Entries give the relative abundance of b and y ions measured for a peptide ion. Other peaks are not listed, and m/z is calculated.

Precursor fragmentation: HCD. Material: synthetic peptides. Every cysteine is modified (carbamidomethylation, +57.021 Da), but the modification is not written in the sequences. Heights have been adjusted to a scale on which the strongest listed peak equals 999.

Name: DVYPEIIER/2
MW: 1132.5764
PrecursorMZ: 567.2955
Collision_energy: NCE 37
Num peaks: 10
175.119 150 y1
215.103 160 b2
304.162 40 y2
378.716 260 y6++
417.246 90 y3
460.248 10 y7++
530.330 300 y4
659.372 290 y5
756.425 999 y6
919.488 210 y7

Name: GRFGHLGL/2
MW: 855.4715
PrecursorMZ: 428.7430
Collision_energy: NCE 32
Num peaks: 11
132.102 50 y1
189.123 100 y2
214.130 30 b2
278.143 450 b5++
302.207 20 y3
334.685 140 b6++
363.196 160 b7++
418.220 70 b4
555.279 999 b5
668.363 30 b6
725.384 20 b7

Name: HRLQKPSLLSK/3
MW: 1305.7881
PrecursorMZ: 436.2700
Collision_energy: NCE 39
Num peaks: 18
147.113 999 y1
147.587 100 b2++
234.145 769 y2
268.159 90 b4++
294.167 649 b2
322.703 130 y6++
332.206 190 b5++
347.229 340 y3
380.732 70 b6++
407.251 230 b3
424.248 90 b7++
460.313 90 y4
480.791 120 b8++
507.321 360 y9++
535.310 559 b4
547.345 290 y5
644.398 270 y6
663.405 509 b5